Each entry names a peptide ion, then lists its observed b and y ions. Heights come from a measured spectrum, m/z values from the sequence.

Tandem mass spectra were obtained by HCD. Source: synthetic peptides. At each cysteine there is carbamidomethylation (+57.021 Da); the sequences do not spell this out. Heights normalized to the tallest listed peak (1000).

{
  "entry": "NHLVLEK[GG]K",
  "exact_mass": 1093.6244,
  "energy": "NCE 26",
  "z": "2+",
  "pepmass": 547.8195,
  "MZ": [252.11,365.19,389.25,464.26,490.80,631.38,730.45,843.53,948.53],
  "int": [1000,460,240,170,380,380,650,870,100],
  "annotation": ["b(2)","b(3)","y(2)","b(4)","y(7)^2+","y(4)","y(5)","y(6)","b(7)"]
}

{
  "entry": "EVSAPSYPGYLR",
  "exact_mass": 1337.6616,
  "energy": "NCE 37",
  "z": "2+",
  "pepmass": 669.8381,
  "MZ": [175.12,229.12,288.20,316.15,476.75,508.29,605.34,768.40,855.44,952.49,1023.53,1110.56],
  "int": [160,120,30,50,20,20,450,110,190,1000,90,330],
  "annotation": ["y(1)","b(2)","y(2)","b(3)","y(8)^2+","y(4)","y(5)","y(6)","y(7)","y(8)","y(9)","y(10)"]
}

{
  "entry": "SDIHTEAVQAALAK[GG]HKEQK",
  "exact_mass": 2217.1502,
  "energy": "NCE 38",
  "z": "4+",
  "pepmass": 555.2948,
  "MZ": [147.11,203.07,275.17,377.67,404.21,427.21,453.21,456.26,491.78,532.31,548.32,554.26,583.84,619.35,669.37,683.30,754.34,853.41,911.51,982.54,1095.63,1166.66],
  "int": [230,50,100,40,140,30,190,100,200,180,240,170,250,440,330,320,1000,230,180,190,60,50],
  "annotation": ["y(1)","b(2)","y(2)","b(7)^2+","y(3)","b(8)^2+","b(4)","y(6)^2+","y(7)^2+","y(4)","y(8)^2+","b(5)","y(9)^2+","y(10)^2+","y(5)","b(6)","b(7)","b(8)","y(6)","y(7)","y(8)","y(9)"]
}

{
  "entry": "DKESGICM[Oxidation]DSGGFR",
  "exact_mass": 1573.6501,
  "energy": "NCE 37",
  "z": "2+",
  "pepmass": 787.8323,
  "MZ": [175.12,244.13,322.19,373.17,379.21,436.23,460.20,473.18,517.23,523.26,630.31,638.29,730.32,785.32,790.34,945.36,1058.44,1115.46,1202.49,1331.54],
  "int": [204,419,32,505,65,129,108,54,54,1000,75,269,43,97,32,237,43,118,215,86],
  "annotation": ["y(1)","b(2)","y(2)","b(3)","y(3)","y(4)","b(4)","y(8)^2+","b(5)","y(5)","b(6)","y(6)","y(13)^2+","y(7)","b(7)","y(8)","y(9)","y(10)","y(11)","y(12)"]
}